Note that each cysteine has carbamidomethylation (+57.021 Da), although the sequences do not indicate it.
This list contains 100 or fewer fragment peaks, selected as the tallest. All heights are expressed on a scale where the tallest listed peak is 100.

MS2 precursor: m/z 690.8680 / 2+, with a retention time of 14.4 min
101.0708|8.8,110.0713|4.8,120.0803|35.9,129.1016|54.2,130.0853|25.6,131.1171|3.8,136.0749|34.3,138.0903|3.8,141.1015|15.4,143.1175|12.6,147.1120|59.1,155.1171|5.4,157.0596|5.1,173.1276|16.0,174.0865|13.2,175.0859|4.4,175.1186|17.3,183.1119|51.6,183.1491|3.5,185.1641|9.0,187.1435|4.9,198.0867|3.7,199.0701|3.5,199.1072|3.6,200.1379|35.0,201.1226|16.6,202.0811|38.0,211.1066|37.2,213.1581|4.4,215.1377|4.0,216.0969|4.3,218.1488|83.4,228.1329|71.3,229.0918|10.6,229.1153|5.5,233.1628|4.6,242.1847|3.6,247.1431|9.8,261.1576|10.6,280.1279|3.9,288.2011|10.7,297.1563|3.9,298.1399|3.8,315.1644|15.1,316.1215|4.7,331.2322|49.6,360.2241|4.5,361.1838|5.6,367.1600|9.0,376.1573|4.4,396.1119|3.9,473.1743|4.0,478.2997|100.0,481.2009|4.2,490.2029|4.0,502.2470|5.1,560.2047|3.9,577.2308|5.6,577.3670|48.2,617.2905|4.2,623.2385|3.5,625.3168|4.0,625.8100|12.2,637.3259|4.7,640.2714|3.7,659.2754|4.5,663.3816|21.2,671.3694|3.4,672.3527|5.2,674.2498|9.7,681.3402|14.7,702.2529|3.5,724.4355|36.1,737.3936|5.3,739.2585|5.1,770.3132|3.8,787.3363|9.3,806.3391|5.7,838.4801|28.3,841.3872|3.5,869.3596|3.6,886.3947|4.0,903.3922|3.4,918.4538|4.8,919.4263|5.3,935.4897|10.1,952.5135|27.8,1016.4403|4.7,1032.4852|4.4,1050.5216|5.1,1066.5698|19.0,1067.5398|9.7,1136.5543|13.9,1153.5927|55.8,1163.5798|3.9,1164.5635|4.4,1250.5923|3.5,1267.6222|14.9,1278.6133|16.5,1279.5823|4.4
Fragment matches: 147.1120 y1; 218.1488 y2; 331.2322 y3; 478.2997 y4; 577.3670 y5; 724.4355 y6; 838.4801 y7; 952.5135 y8; 1066.5698 y9; 1153.5927 y10; 228.1329 b2; 315.1644 b3; 1163.5798 b10; 129.1016 y1-H2O; 130.0853 y1-NH3; 201.1226 y2-NH3; 935.4897 y8-NH3; 625.3168 y11-H2O++; 625.8100 y11-NH3++; 211.1066 b2-NH3; 297.1563 b3-H2O; 298.1399 b3-NH3; 640.2714 b6-NH3; 787.3363 b7-NH3; 886.3947 b8-NH3; 1032.4852 b9-H2O; 200.1379 a2; 174.0865 internal NS-CO; 202.0811 internal NS; 229.0918 internal NN; 233.1628 internal FL-CO; 247.1431 internal FV; 261.1576 internal FL; 316.1215 internal NSN; 360.2241 internal VFL; 361.1838 internal NFV; 376.1573 internal NNF; 490.2029 internal NNNF; 120.0803 immonium F
Putative peptide: INSNNNFVFLAK (prob. 0.99)
Elemental formula: C63H97N17O18 | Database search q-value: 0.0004 | Source protein: GPR180/TMEM145 transmembrane domain-containing protein (DDB_G0291340, Q54EU0) | Stretches of unproven order: I1-N2

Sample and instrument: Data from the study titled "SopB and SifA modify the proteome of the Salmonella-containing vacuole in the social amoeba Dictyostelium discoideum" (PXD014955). Organisms in this study: Dictyostelium discoideum and Salmonella enterica subsp. enterica serovar Typhimurium str. 14028S. The sample: fraction: gel slice 3. Protease: trypsin. Spectra from Q Exactive, fragmentation method HCD.